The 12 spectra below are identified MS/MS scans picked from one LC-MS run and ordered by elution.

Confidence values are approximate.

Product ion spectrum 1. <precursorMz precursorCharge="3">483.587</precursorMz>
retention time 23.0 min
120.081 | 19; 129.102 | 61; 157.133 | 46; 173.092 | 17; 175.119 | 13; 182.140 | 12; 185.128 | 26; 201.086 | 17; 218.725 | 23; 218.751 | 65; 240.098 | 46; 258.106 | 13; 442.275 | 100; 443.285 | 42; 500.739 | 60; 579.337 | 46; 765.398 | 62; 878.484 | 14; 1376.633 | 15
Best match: IAEQEIGEHPLGR
How sure: almost certain
Peaks accounted for:
157.133 a2
173.092 int. AE-CO
175.119 y1
185.128 b2
201.086 int. AE
240.098 int. EQ-H2O
258.106 int. EQ
442.275 y4
579.337 y5
765.398 y7
878.484 y8

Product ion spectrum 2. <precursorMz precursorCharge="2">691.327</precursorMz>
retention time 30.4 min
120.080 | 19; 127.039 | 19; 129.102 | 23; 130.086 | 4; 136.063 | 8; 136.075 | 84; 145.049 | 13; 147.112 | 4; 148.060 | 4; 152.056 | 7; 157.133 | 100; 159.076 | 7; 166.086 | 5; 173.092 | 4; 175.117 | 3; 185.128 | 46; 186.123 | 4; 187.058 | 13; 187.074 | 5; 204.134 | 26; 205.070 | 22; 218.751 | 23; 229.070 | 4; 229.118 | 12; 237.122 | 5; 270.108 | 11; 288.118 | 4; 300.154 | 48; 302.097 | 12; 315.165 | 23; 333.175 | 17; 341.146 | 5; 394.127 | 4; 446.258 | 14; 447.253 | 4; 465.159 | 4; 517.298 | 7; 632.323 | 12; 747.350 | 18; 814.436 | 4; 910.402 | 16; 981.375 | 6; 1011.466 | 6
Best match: ALDATYDDALEGK
How sure: almost certain
Peaks accounted for:
129.102 y1-H2O
130.086 y1-NH3
136.075 Imm-Y
147.112 y1
157.133 a2
173.092 int. AT
185.128 b2
186.123 y2-H2O
204.134 y2
229.118 int. LD
270.108 int. DAT-H2O
288.118 int. DAT
300.154 b3
302.097 int. DDA
315.165 y3-H2O
333.175 y3
446.258 y4
465.159 int. YDDA
517.298 y5
632.323 y6
747.350 y7
1011.466 y9

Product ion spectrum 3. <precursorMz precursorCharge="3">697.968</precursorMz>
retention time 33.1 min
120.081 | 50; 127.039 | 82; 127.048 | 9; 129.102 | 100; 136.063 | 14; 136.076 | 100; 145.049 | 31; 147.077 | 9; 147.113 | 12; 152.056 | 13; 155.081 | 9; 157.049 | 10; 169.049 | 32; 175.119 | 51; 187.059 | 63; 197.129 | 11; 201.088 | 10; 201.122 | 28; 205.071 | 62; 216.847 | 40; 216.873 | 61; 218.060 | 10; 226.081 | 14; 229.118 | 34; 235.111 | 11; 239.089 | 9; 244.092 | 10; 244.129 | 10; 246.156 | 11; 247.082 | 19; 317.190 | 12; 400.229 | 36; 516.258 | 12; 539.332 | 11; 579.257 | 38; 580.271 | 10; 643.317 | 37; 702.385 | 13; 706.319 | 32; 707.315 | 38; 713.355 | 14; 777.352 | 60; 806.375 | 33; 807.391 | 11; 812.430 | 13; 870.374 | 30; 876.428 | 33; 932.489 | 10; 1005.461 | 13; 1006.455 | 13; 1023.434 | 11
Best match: SM[+15.9949]SRVEAVENCYQDM[+15.9949]AAR
How sure: highly likely
Peaks accounted for:
136.076 Imm-Y
175.119 y1
246.156 y2
317.190 y3
400.229 y4-CH4SO
579.257 y5
643.317 y6-CH4SO
706.319 b6
707.315 y6
713.355 b7-CH4SO
777.352 b7
806.375 y7-CH4SO
812.430 b8-CH4SO
870.374 y7
876.428 b8
1005.461 b9
1023.434 y9-CH4SO

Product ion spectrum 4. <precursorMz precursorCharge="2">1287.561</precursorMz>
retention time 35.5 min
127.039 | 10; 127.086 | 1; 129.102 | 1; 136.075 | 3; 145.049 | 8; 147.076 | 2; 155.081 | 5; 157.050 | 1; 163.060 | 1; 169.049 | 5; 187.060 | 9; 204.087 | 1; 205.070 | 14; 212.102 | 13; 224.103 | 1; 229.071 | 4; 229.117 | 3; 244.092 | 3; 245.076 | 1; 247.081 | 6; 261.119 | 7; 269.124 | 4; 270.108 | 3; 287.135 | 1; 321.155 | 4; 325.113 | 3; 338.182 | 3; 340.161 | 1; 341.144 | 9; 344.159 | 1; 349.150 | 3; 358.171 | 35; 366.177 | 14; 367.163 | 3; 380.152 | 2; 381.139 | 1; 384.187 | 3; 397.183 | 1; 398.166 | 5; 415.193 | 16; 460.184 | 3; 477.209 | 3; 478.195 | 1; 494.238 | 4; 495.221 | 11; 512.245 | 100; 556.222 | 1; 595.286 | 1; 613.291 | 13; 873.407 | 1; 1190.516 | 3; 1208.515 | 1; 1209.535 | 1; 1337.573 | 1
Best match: LDESEYDEKVEYSNPYTPGPNQ
How sure: highly likely
Peaks accounted for:
127.086 int. PG-CO
136.075 Imm-Y
147.076 y1
155.081 int. PG
212.102 int. NP
229.117 b2
244.092 y2-NH3
245.076 int. DE
261.119 y2
269.124 int. GPN
340.161 y3-H2O
341.144 y3-NH3
358.171 y3
366.177 int. PGPN
397.183 y4-H2O
398.166 y4-NH3
415.193 y4
495.221 y5-NH3
512.245 y5
556.222 b5-H2O
595.286 y6-H2O
613.291 y6
873.407 y8
1190.516 b10-H2O
1337.573 b11

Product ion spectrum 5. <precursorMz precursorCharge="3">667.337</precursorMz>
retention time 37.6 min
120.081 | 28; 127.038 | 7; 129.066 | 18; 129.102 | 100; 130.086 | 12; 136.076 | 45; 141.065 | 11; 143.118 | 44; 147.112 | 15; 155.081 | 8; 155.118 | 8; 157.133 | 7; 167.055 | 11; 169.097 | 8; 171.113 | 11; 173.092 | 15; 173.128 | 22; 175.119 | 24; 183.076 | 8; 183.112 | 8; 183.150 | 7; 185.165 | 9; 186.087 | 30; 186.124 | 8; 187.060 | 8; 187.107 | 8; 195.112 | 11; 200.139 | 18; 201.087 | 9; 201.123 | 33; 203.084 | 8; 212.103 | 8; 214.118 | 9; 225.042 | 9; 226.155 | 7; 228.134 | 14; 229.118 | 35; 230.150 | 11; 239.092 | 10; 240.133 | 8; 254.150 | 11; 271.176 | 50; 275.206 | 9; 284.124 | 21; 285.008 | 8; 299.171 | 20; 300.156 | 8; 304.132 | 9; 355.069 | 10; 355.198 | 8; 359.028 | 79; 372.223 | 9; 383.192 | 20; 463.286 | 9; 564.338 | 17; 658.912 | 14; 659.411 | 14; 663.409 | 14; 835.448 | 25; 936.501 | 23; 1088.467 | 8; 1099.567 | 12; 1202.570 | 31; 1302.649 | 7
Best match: AGGIVEATVCYTGDVTSTKK
How sure: highly likely
Peaks accounted for:
129.066 b2
129.102 y1-H2O
130.086 y1-NH3
136.076 Imm-Y
147.112 y1
186.087 b3
228.134 int. GGI
271.176 a4
275.206 y2
299.171 b4
300.156 int. VEA
304.132 int. TVC
463.286 y4
564.338 y5
663.409 y6
835.448 y8
936.501 y9
1099.567 y10
1202.570 y11

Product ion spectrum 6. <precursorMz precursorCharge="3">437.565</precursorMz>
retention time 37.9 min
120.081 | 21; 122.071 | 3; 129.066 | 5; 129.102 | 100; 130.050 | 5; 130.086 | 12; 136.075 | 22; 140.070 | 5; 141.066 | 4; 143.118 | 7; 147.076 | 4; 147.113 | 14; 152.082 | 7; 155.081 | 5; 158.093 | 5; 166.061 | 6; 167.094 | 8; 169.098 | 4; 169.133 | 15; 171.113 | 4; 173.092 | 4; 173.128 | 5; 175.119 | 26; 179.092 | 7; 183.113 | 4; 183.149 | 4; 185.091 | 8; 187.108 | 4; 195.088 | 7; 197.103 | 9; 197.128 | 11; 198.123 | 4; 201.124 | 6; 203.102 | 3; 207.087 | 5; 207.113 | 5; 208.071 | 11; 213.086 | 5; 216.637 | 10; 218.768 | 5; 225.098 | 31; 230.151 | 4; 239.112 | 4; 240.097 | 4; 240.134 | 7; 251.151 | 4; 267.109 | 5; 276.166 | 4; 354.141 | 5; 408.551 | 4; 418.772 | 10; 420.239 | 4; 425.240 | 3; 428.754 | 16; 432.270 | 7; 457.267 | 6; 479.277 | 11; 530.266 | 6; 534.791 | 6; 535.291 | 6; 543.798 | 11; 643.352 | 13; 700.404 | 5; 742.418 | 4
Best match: SHETPVLDRTR
How sure: almost certain
Peaks accounted for:
158.093 y1-NH3
175.119 y1
197.103 a2
207.087 b2-H2O
216.637 y3++
225.098 b2
276.166 y2
354.141 b3
420.239 y7-NH3++
425.240 int. PVLD
428.754 y7++
432.270 y3
479.277 y8++
530.266 y4-NH3
534.791 y9-H2O++
535.291 y9-H2O++ M+1
543.798 y9++
643.352 y5-NH3
742.418 y6-NH3

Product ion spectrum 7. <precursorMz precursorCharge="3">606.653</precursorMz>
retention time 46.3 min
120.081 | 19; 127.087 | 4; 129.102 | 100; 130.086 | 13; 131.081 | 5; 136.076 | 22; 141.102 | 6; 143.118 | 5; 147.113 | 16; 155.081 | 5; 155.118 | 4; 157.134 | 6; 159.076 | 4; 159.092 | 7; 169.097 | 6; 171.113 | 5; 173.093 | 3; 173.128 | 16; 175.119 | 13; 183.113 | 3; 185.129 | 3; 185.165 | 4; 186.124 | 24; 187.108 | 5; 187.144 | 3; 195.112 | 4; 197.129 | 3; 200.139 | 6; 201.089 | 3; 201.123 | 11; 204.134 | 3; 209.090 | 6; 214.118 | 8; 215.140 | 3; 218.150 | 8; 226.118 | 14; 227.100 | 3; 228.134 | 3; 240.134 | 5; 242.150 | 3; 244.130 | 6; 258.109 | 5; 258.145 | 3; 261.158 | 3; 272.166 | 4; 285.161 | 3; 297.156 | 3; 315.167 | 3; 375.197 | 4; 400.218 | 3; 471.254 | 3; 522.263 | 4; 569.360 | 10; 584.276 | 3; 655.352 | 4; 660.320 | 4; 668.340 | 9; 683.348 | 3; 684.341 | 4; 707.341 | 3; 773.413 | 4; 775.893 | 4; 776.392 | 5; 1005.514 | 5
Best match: DKAEGALKGIQNAFGGNK
How sure: almost certain
Peaks accounted for:
120.081 Imm-F
129.102 y1-H2O
130.086 y1-NH3
131.081 y2++
147.113 y1
226.118 b2-H2O
227.100 b2-NH3
242.150 int. GAL
244.130 b2
258.109 int. AEG
261.158 y2
297.156 y6++
315.167 b3
375.197 y4
522.263 y5
707.341 y7
1005.514 y10

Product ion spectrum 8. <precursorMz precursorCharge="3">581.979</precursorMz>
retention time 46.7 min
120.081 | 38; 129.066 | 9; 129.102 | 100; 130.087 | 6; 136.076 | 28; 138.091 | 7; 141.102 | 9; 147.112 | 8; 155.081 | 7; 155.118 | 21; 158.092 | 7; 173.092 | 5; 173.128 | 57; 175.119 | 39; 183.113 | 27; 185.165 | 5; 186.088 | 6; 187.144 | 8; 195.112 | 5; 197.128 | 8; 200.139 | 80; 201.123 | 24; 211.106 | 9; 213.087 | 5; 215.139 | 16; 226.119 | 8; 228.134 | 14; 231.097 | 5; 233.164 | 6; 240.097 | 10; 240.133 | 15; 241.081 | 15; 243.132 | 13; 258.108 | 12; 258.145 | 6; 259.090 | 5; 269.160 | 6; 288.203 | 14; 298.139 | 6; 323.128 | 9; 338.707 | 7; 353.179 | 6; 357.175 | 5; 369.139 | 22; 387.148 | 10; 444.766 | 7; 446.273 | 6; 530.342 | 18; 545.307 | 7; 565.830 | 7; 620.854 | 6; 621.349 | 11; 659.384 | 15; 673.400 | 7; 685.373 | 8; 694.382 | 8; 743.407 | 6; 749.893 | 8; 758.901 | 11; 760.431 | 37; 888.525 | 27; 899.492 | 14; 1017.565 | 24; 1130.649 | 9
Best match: NLEEQLEKTENKLR
How sure: almost certain
Peaks accounted for:
158.092 y1-NH3
175.119 y1
200.139 a2
211.106 b2-NH3
228.134 b2
288.203 y2
357.175 b3
369.139 int. EEQ-H2O
387.148 int. EEQ
444.766 y7++
530.342 y4
565.830 y9++
620.854 y10-H2O++
621.349 y10-NH3++
659.384 y5
685.373 y11-H2O++
694.382 y11++
743.407 y6-NH3
749.893 y12-H2O++
758.901 y12++
760.431 y6
888.525 y7
1017.565 y8
1130.649 y9

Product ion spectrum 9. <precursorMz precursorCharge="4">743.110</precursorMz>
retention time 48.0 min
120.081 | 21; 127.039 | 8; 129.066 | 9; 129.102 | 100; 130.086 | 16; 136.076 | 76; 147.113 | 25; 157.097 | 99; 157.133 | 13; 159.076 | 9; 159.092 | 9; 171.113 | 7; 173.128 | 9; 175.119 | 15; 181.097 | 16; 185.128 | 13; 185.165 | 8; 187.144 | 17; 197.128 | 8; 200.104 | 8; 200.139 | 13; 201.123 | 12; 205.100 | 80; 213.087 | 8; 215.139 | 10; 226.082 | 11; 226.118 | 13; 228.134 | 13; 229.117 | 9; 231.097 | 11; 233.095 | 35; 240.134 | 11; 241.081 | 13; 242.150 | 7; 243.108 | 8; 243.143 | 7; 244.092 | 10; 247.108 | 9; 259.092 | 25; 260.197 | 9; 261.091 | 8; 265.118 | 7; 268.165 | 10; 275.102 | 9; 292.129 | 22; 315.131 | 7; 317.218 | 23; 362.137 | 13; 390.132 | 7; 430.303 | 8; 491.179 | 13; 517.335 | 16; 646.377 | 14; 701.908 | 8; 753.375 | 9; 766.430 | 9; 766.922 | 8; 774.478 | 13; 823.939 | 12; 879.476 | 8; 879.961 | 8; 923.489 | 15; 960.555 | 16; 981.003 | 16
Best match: TMEEYQNLDAQDESLNKWKESLGLK
How sure: almost certain
Peaks accounted for:
129.102 y1-H2O
130.086 y1-NH3
136.076 Imm-Y
147.113 y1
159.092 Imm-W
205.100 a2
233.095 b2
260.197 y2
315.131 int. DAQ
317.218 y3
362.137 b3
390.132 int. MEE
430.303 y4
491.179 b4
517.335 y5
646.377 y6
701.908 y12++
766.430 y13++
774.478 y7
823.939 y14++
923.489 y16++
960.555 y8
981.003 y17++

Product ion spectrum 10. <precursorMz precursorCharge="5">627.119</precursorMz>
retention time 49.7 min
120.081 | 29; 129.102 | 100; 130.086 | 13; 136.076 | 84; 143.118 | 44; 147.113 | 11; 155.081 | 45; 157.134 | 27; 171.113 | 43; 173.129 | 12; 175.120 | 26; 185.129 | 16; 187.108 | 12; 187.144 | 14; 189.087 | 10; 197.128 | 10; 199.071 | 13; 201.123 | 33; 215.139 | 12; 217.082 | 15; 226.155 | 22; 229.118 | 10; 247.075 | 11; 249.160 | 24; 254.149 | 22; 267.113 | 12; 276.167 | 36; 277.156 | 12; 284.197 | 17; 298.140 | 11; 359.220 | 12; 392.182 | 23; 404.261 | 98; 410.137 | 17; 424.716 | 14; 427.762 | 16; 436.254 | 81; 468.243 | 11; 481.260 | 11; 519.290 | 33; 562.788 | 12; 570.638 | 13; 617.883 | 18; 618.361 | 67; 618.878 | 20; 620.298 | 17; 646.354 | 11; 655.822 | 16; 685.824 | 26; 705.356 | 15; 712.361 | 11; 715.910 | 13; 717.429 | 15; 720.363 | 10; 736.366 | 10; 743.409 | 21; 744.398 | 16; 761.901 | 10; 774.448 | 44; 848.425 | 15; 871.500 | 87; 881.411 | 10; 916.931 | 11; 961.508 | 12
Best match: VAIYDPKVEHEQIYMDLSEPGVVDTRK
How sure: highly likely
Peaks accounted for:
129.102 y1-H2O
130.086 y1-NH3
136.076 Imm-Y
143.118 a2
147.113 y1
155.081 int. PG
157.134 int. AI-CO
171.113 b2
173.129 int. LS-CO
185.129 int. AI
189.087 int. SE-CO
199.071 int. SE-H2O
201.123 int. LS
217.082 int. SE
226.155 int. PK
229.118 int. VE
247.075 int. MD
249.160 int. IY-CO
254.149 int. PGV
277.156 int. IY
284.197 b3
359.220 y6++
392.182 int. IYD
404.261 y3
410.137 int. YMD
436.254 y8++
468.243 int. PGVVD
519.290 y4
618.361 y5
705.356 b12++
717.429 y6
720.363 int. PKVEHE
761.901 b13++
774.448 y7
871.500 y8

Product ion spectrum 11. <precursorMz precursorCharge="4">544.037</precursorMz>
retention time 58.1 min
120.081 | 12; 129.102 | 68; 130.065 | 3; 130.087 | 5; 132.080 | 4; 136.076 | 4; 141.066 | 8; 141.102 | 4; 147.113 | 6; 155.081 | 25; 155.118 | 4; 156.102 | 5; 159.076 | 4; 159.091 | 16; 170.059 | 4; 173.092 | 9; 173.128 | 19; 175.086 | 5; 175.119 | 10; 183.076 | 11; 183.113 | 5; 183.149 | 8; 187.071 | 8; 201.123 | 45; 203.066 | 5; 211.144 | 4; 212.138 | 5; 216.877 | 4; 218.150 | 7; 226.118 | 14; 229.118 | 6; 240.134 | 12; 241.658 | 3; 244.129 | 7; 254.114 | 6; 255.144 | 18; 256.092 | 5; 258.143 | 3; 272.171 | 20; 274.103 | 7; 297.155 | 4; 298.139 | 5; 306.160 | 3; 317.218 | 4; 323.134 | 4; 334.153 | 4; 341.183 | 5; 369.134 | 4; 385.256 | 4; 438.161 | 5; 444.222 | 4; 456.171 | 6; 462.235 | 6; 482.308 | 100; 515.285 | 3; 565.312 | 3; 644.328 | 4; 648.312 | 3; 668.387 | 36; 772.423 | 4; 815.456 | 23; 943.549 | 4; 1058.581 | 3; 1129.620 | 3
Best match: EAADSLEKTVADKFWPLPR
How sure: almost certain
Peaks accounted for:
120.081 Imm-F
159.076 int. AD-CO
159.091 Imm-W
173.092 a2
173.128 int. SL-CO
175.119 y1
183.076 b2-H2O
183.113 int. SL-H2O
183.149 int. PL-CO
187.071 int. AD
201.123 int. SL
203.066 int. DS
211.144 int. PL
240.134 int. EK-H2O
241.658 y4++
244.129 a3
254.114 b3-H2O
255.144 y2-NH3
256.092 int. ADS-H2O
258.143 int. EK
272.171 y2
274.103 int. ADS
306.160 int. FW-CO
334.153 int. FW
385.256 y3
456.171 b5-H2O
462.235 int. ADKF
482.308 y4
565.312 y9++
668.387 y5
815.456 y6
943.549 y7
1058.581 y8
1129.620 y9

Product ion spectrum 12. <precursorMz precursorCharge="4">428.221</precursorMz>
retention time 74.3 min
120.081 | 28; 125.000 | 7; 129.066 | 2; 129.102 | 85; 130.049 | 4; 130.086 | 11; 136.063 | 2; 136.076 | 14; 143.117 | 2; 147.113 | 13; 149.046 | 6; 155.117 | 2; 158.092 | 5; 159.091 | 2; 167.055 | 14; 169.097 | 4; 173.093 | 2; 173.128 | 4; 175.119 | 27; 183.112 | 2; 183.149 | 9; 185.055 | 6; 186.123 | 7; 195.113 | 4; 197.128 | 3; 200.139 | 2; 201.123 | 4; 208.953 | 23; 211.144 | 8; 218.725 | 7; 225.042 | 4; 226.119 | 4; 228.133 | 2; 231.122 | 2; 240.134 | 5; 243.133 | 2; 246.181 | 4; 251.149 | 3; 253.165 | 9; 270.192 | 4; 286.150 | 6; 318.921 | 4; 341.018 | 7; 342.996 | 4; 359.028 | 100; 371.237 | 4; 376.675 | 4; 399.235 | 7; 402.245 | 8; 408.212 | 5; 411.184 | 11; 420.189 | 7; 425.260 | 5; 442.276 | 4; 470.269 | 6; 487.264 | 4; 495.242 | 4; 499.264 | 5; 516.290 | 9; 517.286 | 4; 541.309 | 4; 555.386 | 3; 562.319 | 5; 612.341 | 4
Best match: RNHSQESLELNVQR
How sure: almost certain
Peaks accounted for:
158.092 y1-NH3
175.119 y1
286.150 y2-NH3
376.675 b6++
402.245 y3
408.212 b3
411.184 b7-H2O++
420.189 b7++
495.242 b4
499.264 y4-NH3
516.290 y4
612.341 y5-NH3

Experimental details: The digestion used trypsin. Tandem mass spectra were obtained on Q Exactive by means of HCD fragmentation.